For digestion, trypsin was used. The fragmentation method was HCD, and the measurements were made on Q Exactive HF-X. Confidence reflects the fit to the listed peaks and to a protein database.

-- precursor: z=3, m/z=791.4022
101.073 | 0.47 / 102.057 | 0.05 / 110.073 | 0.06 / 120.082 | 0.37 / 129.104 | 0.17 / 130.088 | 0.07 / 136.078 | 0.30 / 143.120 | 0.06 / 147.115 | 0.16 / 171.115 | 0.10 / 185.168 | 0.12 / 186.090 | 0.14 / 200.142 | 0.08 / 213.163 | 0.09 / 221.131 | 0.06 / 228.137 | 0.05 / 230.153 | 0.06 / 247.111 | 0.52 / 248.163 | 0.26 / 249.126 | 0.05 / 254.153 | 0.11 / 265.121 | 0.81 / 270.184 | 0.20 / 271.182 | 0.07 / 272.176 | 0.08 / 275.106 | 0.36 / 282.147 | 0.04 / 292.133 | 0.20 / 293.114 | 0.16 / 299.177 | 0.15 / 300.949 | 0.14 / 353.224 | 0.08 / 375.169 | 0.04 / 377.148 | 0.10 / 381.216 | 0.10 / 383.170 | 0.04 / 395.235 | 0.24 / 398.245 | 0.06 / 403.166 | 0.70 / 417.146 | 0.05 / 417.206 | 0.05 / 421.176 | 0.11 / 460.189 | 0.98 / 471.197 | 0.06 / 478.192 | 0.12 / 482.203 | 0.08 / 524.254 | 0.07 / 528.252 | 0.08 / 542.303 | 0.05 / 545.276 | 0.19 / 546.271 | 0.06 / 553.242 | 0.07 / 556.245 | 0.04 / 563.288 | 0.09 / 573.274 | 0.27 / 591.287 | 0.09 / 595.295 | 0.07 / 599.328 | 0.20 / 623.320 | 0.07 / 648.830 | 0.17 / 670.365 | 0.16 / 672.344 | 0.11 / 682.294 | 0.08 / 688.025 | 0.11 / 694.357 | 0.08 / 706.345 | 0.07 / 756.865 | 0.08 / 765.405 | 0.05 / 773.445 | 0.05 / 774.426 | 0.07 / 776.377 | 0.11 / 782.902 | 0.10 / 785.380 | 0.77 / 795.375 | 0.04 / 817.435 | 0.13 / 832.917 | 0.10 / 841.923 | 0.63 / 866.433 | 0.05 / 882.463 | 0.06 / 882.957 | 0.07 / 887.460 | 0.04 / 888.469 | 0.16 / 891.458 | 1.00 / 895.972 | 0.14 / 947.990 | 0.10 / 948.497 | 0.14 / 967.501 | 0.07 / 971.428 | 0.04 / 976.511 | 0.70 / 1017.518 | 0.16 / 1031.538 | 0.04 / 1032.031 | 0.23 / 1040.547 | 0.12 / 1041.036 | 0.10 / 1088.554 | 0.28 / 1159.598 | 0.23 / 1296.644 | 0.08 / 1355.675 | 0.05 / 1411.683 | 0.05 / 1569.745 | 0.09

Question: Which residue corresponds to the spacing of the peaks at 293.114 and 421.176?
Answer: Gap of 128.062 observed, consistent with residue mass 128.059 for glutamine (Q).

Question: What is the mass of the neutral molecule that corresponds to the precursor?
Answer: Neutral mass = 3 × (m/z − 1.00728) = 2371.185 Da.

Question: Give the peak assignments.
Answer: y1 = 147.115, y2 = 248.163, y3 = 395.235, y4 = 542.303, y5 = 599.328, y6 = 670.365, y7 = 817.435, y8 = 888.469, y9 = 1017.518, y10 = 1088.554, y11 = 1159.598, y12 = 1296.644, y12²⁺ = 648.830, y13 = 1411.683, y13²⁺ = 706.345, y14²⁺ = 756.865, y15 = 1569.745, y15²⁺ = 785.380, y16²⁺ = 841.923, y17²⁺ = 891.458, y19²⁺ = 976.511, y20²⁺ = 1040.547, b2 = 293.114, b3 = 421.176, b5 = 591.287, b13 = 1355.675, y1-H2O = 129.104, y1-NH3 = 130.088, y2-H2O = 230.153, y15-H2O²⁺ = 776.377, y16-H2O²⁺ = 832.917, y19-H2O²⁺ = 967.501, y20-H2O²⁺ = 1031.538, y20-NH3²⁺ = 1032.031, b2-H2O = 275.106, b3-H2O = 403.166, b4-H2O = 460.189, b5-H2O = 573.274, b6-H2O = 672.344, a1 = 102.057, a2 = 265.121, a5 = 563.288, int GI-CO = 143.120, int GI = 171.115, int IV-CO = 185.168, int QG = 186.090, int IV = 213.163, int FT-CO = 221.131, int FT = 249.126, int GIV = 270.184, int YQ = 292.133, int QGI = 299.177, int QGIV = 398.245, imm(Q) = 101.073, imm(H) = 110.073, imm(F) = 120.082, imm(Y) = 136.078

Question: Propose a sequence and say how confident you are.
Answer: EYQGIVIGTDHAAEAFAGFFTK [0.99]

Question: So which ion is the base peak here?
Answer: The annotation at m/z 891.458 is y17²⁺, which stands for the last 17 residues (VIGTDHAAEAFAGFFTK), charge 2+.

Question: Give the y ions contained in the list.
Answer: y1, y2, y3, y4, y5, y6, y7, y8, y9, y10, y11, y12, y13, y14, y15, y16, y17, y19 and y20.

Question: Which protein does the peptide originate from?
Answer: NH(3)-dependent NAD(+) synthetase (nadE, A0AB35FZU7, Leuconostoc gelidum), residues 152 to 173 (shared; other genes: 1).

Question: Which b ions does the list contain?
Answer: b2, b3, b5 and b13.